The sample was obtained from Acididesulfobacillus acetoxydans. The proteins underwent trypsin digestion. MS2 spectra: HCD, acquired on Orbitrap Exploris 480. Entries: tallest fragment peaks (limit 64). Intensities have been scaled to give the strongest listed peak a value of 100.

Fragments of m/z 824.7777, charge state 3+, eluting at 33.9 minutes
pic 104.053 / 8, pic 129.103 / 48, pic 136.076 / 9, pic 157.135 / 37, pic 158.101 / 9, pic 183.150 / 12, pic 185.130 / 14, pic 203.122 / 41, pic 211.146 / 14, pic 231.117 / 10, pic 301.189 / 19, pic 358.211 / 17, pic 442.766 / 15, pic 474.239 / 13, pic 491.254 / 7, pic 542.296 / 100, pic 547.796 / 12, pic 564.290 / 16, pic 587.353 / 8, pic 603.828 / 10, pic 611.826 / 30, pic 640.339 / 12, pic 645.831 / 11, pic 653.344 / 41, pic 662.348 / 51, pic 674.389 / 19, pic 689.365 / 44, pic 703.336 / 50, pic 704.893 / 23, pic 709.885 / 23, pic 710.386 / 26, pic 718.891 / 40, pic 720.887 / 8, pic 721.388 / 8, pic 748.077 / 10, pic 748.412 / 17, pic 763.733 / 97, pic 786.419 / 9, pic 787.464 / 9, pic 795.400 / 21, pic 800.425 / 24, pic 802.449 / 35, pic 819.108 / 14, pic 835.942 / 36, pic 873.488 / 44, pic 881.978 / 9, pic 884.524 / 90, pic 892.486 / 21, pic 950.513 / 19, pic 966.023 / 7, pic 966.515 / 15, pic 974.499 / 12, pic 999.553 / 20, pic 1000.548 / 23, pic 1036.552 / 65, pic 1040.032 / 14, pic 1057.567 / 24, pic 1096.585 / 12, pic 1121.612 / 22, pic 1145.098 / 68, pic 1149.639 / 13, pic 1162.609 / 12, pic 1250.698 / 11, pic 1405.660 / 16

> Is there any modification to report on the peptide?
No modifications to list.

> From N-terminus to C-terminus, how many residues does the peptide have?
Peptide length = 22 residues.

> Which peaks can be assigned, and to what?
y3+ +PGK	301.189
y4+ +G	358.211
y6+ +PS	542.296
y7+ +F	689.365
y8+ +L	802.449
y9+ +A	873.488
y10+ +Y	1036.552
y11+ +I	1149.639
y16++	881.978
y17++ +H	950.513
y19++ +DV	1057.567
y20++ +K	1121.612
y20+++	748.077
b2+ +MV	231.117
b4+ +KD	474.239
b8++	491.254
b9++ +L	547.796
b10++ +Q	611.826
b11++ +T	662.348
b12++ +I	718.891
b13++ +Y	800.425
b14++ +A	835.942
b15++ +L	892.486
b16++ +F	966.023
y1-H2O+	129.103
b11-H2O++	653.344
b12-H2O++	709.885
a2+	203.122
precursor-NH3+++	819.108
int(AL-CO)	157.135
int(AL)	185.130
imm M	104.053
imm Y	136.076
b12-H2O++ isotope	710.386
y20+++ isotope	748.412

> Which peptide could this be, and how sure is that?
MVKDVHRDLQTIYALFPSGPGK
Estimated confidence: 0.99